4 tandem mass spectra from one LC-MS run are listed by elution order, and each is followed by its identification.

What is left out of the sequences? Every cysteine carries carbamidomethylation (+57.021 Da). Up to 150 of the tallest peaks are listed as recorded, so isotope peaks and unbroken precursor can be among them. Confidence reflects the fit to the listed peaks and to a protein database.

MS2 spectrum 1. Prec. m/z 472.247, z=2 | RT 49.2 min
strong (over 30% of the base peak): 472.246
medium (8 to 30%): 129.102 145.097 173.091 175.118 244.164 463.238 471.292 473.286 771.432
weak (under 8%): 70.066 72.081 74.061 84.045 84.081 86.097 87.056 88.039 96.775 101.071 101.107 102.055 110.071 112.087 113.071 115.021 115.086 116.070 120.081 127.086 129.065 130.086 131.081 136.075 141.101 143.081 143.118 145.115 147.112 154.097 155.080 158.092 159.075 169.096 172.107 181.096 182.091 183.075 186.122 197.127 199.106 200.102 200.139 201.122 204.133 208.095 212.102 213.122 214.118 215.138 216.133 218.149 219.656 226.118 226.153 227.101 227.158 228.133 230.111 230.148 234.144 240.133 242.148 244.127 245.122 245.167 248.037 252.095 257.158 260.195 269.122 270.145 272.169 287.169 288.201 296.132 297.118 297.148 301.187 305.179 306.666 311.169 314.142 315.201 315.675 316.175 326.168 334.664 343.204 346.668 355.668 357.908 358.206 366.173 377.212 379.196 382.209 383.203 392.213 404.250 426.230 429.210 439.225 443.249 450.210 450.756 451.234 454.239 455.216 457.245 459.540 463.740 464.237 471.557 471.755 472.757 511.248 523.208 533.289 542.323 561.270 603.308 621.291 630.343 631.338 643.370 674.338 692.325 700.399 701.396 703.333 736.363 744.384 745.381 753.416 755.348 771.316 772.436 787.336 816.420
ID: QANPEVASK (very strong)
Observed mass: 942.479 Da
Explained peaks: 70.066 P immonium, 72.081 V immonium, 84.045 E-H2O immonium, 84.081 K-NH3 immonium, 87.056 N immonium, 101.071 a1, 101.107 K immonium, 102.055 E immonium, 129.102 y1-H2O, 130.086 y1-NH3, 147.112 y1, 172.107 a2, 182.091 b2-H2O, 183.075 b2-NH3, 200.102 b2, 216.133 y2-H2O, 234.144 y2, 287.169 y3-H2O, 296.132 b3-H2O, 297.118 b3-NH3, 305.179 y3, 306.666 y6-H2O++, 314.142 b3, 315.675 y6++, 316.175 y6++ iso1, 326.168 PEV internal, 404.250 y4, 463.238 precursor-H2O++, 463.740 precursor-H2O++ iso1, 464.237 precursor-H2O++ iso2, 472.246 precursor++, 523.208 b5-NH3, 533.289 y5, 621.291 b6-H2O, 630.343 y6, 744.384 y7, 745.381 y7 iso1

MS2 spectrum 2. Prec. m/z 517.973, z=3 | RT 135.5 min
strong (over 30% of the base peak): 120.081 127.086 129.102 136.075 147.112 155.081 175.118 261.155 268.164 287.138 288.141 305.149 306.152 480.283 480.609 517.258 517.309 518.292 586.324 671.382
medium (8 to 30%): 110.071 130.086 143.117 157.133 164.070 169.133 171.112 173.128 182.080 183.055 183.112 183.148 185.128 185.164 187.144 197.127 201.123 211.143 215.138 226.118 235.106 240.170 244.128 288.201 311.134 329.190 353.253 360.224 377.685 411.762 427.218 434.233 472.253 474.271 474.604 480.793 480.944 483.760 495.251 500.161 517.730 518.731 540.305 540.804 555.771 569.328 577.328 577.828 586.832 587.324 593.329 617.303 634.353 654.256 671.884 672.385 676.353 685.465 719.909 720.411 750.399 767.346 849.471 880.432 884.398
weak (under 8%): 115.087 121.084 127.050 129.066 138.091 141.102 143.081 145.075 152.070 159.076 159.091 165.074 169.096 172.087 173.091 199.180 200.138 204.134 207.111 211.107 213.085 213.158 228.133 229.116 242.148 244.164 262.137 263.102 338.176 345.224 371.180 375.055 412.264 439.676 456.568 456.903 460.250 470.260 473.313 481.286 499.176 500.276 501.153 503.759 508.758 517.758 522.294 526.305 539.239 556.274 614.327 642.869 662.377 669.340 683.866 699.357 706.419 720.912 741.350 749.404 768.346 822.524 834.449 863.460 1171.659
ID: LPGLPDHHVLLVNK (very strong)
Observed mass: 1550.897 Da
Explained peaks: 110.071 H immonium, 129.102 y1-H2O, 130.086 y1-NH3, 147.112 y1, 183.148 a2, 211.143 b2, 240.170 a3, 244.128 y2-NH3, 261.155 y2, 268.164 b3, 360.224 y3, 411.762 y7++, 412.264 y7++ iso1, 434.233 b8++, 473.313 y4, 480.283 y8++, 483.760 b9++, 540.305 b10++, 540.804 b10++ iso1, 577.328 y10-H2O++, 577.828 y10-H2O++ iso1, 586.324 y10++, 593.329 b6, 617.303 PGLPDH internal, 634.353 y11-NH3++, 642.869 y11++, 662.377 y12-H2O++, 671.382 y12++, 671.884 y12++ iso1, 672.385 y12++ iso2, 685.465 y6, 699.357 PDHHVL internal, 719.909 y13++, 720.411 y13++ iso1, 720.912 y13++ iso2, 822.524 y7, 1171.659 y10

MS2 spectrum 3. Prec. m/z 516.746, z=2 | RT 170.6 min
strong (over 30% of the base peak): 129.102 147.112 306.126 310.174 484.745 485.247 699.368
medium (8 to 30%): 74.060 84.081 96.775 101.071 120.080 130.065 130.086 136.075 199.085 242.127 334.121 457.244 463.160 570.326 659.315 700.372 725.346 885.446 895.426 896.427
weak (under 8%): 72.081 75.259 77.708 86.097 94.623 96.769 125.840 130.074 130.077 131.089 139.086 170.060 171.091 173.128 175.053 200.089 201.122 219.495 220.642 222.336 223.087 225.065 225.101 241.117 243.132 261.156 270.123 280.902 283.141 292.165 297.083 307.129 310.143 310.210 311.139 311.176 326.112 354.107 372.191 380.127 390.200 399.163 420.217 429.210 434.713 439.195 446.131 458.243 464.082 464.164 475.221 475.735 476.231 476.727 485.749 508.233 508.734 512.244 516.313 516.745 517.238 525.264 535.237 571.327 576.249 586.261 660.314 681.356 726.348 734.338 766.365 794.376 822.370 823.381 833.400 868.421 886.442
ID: M[+15.9949]WEIFYK (very strong)
Observed mass: 1031.477 Da
Explained peaks: 84.081 K-NH3 immonium, 86.097 L/I immonium, 120.080 F immonium, 129.102 y1-H2O, 130.086 y1-NH3, 131.089 y1-NH3 iso1, 136.075 Y immonium, 147.112 y1, 243.132 EI internal, 261.156 IF internal, 270.123 b2-CH4SO, 283.141 FY-CO internal, 292.165 y2-H2O, 306.126 a2, 307.129 a2 iso1, 310.174 y2, 311.139 FY internal, 311.176 y2 iso1, 334.121 b2, 372.191 EIF-H2O internal, 390.200 EIF internal, 399.163 b3-CH4SO, 429.210 WEI internal, 434.713 y6-NH3++, 457.244 y3, 463.160 b3, 464.164 b3 iso1, 484.745 precursor-CH4SO++, 485.247 precursor-CH4SO++ iso1, 485.749 precursor-CH4SO++ iso2, 508.233 precursor-NH3++, 508.734 precursor-NH3++ iso1, 512.244 b4-CH4SO, 516.745 precursor++, 570.326 y4, 571.327 y4 iso1, 576.249 b4, 659.315 b5-CH4SO, 660.314 b5-CH4SO iso1, 681.356 y5-H2O, 699.368 y5, 700.372 y5 iso1, 868.421 y6-NH3, 885.446 y6, 886.442 y6 iso1

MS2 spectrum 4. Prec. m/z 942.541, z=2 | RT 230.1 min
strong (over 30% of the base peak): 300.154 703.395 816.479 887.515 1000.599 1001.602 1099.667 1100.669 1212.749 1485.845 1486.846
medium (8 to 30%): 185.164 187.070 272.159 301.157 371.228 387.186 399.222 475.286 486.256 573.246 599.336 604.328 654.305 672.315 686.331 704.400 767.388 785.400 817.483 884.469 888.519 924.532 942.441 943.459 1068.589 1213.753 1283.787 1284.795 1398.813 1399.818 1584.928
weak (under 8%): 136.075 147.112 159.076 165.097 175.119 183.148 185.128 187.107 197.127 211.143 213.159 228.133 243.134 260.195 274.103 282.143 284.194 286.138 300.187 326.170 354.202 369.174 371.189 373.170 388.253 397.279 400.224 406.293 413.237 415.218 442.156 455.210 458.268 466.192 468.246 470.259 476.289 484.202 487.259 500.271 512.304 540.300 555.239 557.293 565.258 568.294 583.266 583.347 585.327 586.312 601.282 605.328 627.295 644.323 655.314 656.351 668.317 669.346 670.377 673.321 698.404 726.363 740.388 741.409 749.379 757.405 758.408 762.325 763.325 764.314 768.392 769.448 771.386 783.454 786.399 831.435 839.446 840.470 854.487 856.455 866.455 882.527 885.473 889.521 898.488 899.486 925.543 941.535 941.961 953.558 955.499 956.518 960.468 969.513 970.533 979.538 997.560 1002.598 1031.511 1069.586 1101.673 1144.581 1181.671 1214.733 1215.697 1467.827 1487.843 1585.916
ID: GELVSDALVLAIVESQLK (very strong)
Observed mass: 1883.067 Da
Explained peaks: 147.112 y1, 159.076 a2, 185.128 AL internal, 185.164 LV-CO internal, 187.070 b2, 187.107 VS internal, 213.159 LV internal, 243.134 EL internal, 260.195 y2, 272.159 a3, 274.103 SDA internal, 282.143 b3-H2O, 284.194 ALV internal, 300.154 b3, 301.157 b3 iso1, 371.228 y3-NH3, 373.170 VSDA internal, 387.186 SDAL internal, 388.253 y3, 397.279 ALVL internal, 399.222 b4, 400.224 b4 iso1, 413.237 AIVE internal, 415.218 LVSD internal, 468.246 b5-H2O, 475.286 y4, 476.289 y4 iso1, 486.256 b5, 487.259 b5 iso1, 583.266 b6-H2O, 586.312 y5-H2O, 601.282 b6, 604.328 y5, 605.328 y5 iso1, 644.323 a7, 654.305 b7-H2O, 655.314 b7-H2O iso1, 672.315 b7, 673.321 b7 iso1, 703.395 y6, 704.400 y6 iso1, 757.405 a8, 758.408 a8 iso1, 767.388 b8-H2O, 768.392 b8-H2O iso1, 785.400 b8, 786.399 b8 iso1, 816.479 y7, 817.483 y7 iso1, 866.455 b9-H2O, 884.469 b9, 885.473 b9 iso1, 887.515 y8, 888.519 y8 iso1, 889.521 y8 iso2, 979.538 b10-H2O, 997.560 b10, 1000.599 y9, 1001.602 y9 iso1, 1002.598 y9 iso2, 1068.589 b11, 1069.586 b11 iso1, 1099.667 y10, 1100.669 y10 iso1, 1101.673 y10 iso2, 1181.671 b12, 1212.749 y11, 1213.753 y11 iso1, 1283.787 y12, 1284.795 y12 iso1, 1398.813 y13, 1399.818 y13 iso1, 1467.827 y14-H2O, 1485.845 y14, 1486.846 y14 iso1, 1487.843 y14 iso2

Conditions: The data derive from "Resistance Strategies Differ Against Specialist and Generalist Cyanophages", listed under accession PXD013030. The sample: organism: Synechococcus; treatment: cyanophage infection. The digesting enzyme was trypsin. Instrument and fragmentation method: Q Exactive, HCD.